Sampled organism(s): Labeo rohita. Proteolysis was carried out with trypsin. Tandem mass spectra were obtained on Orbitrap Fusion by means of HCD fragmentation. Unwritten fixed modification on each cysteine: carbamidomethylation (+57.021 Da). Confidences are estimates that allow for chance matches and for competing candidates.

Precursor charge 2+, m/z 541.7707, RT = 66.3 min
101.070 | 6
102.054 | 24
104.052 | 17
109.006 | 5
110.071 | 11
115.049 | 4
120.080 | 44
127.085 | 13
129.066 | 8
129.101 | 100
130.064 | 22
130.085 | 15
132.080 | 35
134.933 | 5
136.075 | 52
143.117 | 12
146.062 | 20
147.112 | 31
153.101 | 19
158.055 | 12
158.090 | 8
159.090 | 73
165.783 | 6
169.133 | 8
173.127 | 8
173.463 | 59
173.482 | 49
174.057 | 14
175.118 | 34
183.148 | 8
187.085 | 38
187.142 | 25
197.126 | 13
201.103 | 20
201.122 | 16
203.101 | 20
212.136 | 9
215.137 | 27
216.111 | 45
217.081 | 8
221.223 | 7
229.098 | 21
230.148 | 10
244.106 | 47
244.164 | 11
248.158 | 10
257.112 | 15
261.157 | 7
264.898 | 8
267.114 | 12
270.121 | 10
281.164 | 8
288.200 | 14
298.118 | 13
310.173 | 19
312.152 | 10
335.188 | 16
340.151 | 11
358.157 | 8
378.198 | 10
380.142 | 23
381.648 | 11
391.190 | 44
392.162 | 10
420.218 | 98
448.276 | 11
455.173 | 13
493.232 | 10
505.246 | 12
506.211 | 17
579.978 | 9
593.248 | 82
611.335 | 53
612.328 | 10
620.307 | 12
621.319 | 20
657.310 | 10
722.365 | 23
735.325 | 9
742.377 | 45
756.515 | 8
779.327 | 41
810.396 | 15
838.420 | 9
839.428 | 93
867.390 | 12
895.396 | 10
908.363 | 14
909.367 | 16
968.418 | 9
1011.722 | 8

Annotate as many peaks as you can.
y(1) +K 147.11; y(2) +T 248.16; y(3) +S 335.19; y(4) +L 448.28; y(5) +Y 611.34; y(6) +M 742.38; y(7) +P 839.43; y(7)^2+ 420.22; b(2) +GW 244.11; y(1)-H2O 129.10; y(1)-NH3 130.09; y(2)-H2O 230.15; a(2) 216.11; internal-PMY 392.16; internal-PMYL 505.25; imm M 104.05; imm Y 136.08; imm W 159.09

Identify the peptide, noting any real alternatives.
- GWPMYLSTK (99%)